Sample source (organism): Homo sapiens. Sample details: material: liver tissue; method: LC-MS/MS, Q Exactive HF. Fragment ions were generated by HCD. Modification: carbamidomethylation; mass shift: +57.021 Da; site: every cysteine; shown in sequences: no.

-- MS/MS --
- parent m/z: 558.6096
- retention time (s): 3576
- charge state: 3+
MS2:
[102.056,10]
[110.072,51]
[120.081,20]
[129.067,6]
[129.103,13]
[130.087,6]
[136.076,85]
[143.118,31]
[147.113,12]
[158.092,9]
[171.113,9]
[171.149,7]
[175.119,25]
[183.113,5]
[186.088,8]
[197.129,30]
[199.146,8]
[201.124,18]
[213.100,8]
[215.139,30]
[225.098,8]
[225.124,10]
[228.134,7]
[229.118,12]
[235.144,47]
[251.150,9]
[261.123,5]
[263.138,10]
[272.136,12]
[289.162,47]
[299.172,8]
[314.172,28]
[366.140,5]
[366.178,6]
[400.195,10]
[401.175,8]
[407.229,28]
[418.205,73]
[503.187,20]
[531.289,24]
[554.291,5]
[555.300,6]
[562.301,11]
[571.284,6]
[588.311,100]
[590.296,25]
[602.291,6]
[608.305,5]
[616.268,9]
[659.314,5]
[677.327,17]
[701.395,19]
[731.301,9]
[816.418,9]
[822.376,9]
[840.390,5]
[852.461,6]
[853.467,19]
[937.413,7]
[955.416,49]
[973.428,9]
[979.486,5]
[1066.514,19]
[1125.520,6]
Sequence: ELDLHSYDLGIENR [near certain]
Mods: none | Chemical formula: C72H112N20O26 | Monoisotopic mass: 1672.8057 Da | Error: +0.8 ppm | Cleavages seen: 10 of 13 | Source protein: Isocitrate dehydrogenase [NADP] cytoplasmic (IDH1, O75874) | Position in protein: 36-49
Identified fragments: y1 = 175.119, y2 = 289.162, y3 = 418.205, y4 = 531.289, y5 = 588.311, y6 = 701.395, y7 = 816.418, y8 = 979.486, y9 = 1066.514, y10++ = 602.291, b5 = 608.305, b8 = 973.428, y1-NH3 = 158.092, y2-NH3 = 272.136, y3-H2O = 400.195, y3-NH3 = 401.175, y5-NH3 = 571.284, b2-H2O = 225.124, b5-H2O = 590.296, b6-H2O = 677.327, b7-H2O = 840.390, b8-H2O = 955.416, b10-H2O = 1125.520, a1 = 102.056, a2 = 215.139, internal LG-CO = 143.118, internal LG = 171.113, internal LD-CO = 201.124, internal HS = 225.098, internal LD = 229.118, internal LH = 251.150, internal DLH = 366.178, internal HSYD = 503.187, immonium H = 110.072, immonium Y = 136.076